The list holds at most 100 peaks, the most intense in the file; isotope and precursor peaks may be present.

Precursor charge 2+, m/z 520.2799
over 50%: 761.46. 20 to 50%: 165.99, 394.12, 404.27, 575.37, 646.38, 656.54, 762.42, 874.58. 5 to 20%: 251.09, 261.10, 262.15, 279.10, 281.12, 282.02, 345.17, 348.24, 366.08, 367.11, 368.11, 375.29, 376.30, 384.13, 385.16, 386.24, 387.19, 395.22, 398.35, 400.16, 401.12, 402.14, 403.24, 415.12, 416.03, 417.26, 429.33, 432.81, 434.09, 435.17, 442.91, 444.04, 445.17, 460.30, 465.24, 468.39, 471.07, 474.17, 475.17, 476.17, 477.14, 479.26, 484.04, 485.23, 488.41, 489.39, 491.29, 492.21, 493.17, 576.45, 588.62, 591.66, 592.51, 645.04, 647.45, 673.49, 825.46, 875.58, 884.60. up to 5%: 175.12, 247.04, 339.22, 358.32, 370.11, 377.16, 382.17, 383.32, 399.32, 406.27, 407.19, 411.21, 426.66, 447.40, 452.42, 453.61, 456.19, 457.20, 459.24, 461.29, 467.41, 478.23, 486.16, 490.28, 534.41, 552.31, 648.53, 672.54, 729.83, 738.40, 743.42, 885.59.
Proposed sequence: (fo)-HIDASLLSR, probable, 85%; alternatively anything else, unlikely, 15%
PTMs: formylation on the N-terminus | Chemical formula: C44H74N14O15 | Calculated monoisotopic mass: 1038.5458 Da | Precursor mass error: -0.5 ppm | Organism: Trypanosoma cruzi
Peak annotations: 175.12 = y1 +R | 262.15 = y2 +S | 375.29 = y3 +L | 488.41 = y4 +L | 575.37 = y5 +S | 646.38 = y6 +A | 761.46 = y7 +D | 874.58 = y8 +I | 165.99 = b1 +(fo)-H | 279.10 = b2 +I | 394.12 = b3 +D | 465.24 = b4 +A | 552.31 = b5 +S | 743.42 = y7-H2O | 261.10 = b2-H2O | 251.09 = a2 | 395.22 = b3 M+1 | 489.39 = y4 M+1 | 576.45 = y5 M+1 | 647.45 = y6 M+1 | 762.42 = y7 M+1 | 875.58 = y8 M+1

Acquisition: The sample was prepared from Trypanosoma cruzi Dm28c. The sample: strain: Dm28c; genotype: wild type. The peptides result from digestion with trypsin. The mass spectrometer used for acquisition was LTQ Orbitrap XL ETD. Fragment tolerance: 0.5 m/z.